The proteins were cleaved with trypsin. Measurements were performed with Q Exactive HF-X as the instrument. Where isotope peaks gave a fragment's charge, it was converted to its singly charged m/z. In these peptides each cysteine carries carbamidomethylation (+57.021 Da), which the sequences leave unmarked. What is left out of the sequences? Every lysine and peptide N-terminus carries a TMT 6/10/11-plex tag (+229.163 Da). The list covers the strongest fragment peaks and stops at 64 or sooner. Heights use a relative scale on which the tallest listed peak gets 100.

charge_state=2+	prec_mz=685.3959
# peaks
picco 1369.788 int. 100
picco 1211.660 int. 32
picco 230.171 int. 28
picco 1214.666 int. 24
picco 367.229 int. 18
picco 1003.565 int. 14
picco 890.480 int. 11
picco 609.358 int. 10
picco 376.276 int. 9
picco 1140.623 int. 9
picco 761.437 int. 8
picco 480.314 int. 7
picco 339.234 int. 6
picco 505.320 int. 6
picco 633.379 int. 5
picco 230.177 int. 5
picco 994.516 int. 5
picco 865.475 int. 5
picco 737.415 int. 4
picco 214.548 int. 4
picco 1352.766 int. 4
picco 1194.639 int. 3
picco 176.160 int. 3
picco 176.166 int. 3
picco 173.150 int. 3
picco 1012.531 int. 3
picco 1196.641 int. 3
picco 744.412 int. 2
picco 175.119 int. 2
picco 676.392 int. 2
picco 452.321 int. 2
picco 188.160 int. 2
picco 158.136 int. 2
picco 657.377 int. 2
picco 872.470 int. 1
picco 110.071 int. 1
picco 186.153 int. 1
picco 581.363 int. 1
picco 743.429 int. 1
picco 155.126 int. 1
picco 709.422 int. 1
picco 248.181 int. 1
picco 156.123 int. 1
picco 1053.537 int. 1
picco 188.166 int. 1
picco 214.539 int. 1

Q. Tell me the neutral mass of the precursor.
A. 1368.777 Da, where the mass equals 2 times (m/z − 1.00728).

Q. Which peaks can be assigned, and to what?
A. immonium H = 110.07; intact tag = 230.17; a1 = 339.23; b1 = 367.23; y1 = 376.28; a2 = 452.32; b2 = 480.31; y2 = 505.32; a3 = 581.36; b3 = 609.36; y3 = 633.38; precursor-18^2+ = 676.39; a4 = 709.42; b4 = 737.42; y4-18 = 743.43; y4-17 = 744.41; y4 = 761.44; b5 = 865.48; y5-18 = 872.47; y5 = 890.48; b6 = 994.52; y6 = 1003.57; precursor = 1369.79

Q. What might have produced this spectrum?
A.
1) HLEQQEK, probability 99%

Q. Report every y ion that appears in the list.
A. y1, y2, y3, y4, y5 and y6.

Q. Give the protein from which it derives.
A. Involucrin (IVL, P07476), residues 502 to 508.

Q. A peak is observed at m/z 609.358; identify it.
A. The peak at m/z 609.358 is the ion b3, which here means the first 3 residues (HLE), charge 1+.

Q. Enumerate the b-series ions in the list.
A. b1, b2, b3, b4, b5 and b6.